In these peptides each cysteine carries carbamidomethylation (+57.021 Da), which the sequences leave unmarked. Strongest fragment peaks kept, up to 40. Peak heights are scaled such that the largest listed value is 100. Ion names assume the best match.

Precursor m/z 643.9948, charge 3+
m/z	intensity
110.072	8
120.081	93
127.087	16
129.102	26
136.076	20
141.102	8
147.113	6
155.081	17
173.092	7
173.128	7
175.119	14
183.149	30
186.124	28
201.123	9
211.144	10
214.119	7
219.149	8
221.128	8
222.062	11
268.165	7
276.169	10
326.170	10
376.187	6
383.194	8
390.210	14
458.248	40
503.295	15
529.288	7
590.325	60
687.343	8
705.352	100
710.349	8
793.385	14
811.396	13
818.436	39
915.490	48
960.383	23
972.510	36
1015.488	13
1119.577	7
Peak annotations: y1 175.119, y3 390.210, y4 503.295, y5 590.325, y6 705.352, y7 818.436, y8 915.490, y8++ 458.248, y9 972.510, y10 1119.577, b2 276.169, b6 710.349, b7 811.396, b9 1015.488, y6-H2O 687.343, b7-H2O 793.385, internal GP-CO 127.087, internal GP 155.081, internal TA 173.092, internal SL-CO 173.128, internal PL-CO 183.149, internal SL 201.123, internal PL 211.144, internal GPL 268.165, internal PLD 326.170, internal GPLD 383.194, imm. F 120.081
Peptide call: FKDFTATFGPLDSLNTR (confidence 99%)
PTMs: none
Molecular formula: C88H132N22O27
Calculated mass: 1928.9632 Da
Share of listed intensity explained: 80%
From protein: Pyruvate carboxylase, mitochondrial (PC, P11498)
Precursor neutral mass: 1928.963 Da
Order taken from the database: F1-K2, D3-A6, N15-T16

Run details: Species: Homo sapiens. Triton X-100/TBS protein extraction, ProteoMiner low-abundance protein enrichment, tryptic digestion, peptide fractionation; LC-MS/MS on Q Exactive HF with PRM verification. Recorded for this sample: material: kidney tissue; method: LC-MS/MS, Q Exactive HF. Which fragmentation method? HCD.